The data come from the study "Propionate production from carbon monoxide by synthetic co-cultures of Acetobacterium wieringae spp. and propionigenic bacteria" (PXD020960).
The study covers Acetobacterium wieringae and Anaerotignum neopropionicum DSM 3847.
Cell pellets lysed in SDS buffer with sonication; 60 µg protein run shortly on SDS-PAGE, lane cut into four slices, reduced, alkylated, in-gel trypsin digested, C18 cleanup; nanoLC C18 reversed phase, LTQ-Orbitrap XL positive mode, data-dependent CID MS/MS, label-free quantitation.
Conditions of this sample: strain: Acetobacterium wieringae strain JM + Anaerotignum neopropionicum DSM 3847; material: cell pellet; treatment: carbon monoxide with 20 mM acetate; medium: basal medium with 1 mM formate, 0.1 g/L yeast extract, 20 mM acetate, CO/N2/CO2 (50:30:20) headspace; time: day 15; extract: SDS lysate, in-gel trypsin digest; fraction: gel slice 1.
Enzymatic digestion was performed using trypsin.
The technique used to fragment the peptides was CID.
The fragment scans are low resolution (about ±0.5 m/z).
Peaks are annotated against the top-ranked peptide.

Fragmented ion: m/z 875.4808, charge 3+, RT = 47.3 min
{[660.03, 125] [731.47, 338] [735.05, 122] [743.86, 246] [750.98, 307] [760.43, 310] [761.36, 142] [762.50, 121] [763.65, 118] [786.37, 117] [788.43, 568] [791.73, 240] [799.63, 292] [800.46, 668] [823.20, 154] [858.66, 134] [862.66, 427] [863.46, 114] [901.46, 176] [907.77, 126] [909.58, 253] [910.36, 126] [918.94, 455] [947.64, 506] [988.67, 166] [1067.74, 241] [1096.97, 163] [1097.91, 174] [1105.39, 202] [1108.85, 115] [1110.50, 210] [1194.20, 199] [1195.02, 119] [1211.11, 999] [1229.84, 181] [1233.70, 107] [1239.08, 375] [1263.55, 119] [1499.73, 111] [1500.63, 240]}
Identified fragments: 731.47 [y7], 788.43 [y8], 901.46 [y9], 1105.39 [y11], 1233.70 [y12], 760.43 [b14^2], 862.66 [b16^2], 918.94 [b17^2], 947.64 [b18^2], 1096.97 [b21^2], 1211.11 [b23^2], 1263.55 [y24^2 or b12]
Leading candidate: VIAEKIDPVQAVQQGFIGGIEEVGK
Confidence: strong, 90%
Other contenders: n/a
Calculated monoisotopic mass: 2623.4221 Da | Precursor mass error: -0.6 ppm | Bonds covered: 7 of 24 | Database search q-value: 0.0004 | From protein: Dimethylamine corrinoid protein 3 (FXB42_14340, A0A5D0WJM9) | Location: 27-51 | Taxon: Acetobacterium wieringae | Order taken from the database: V1-Q13, G15-F16, G19-E21, E22-V23, G24-K25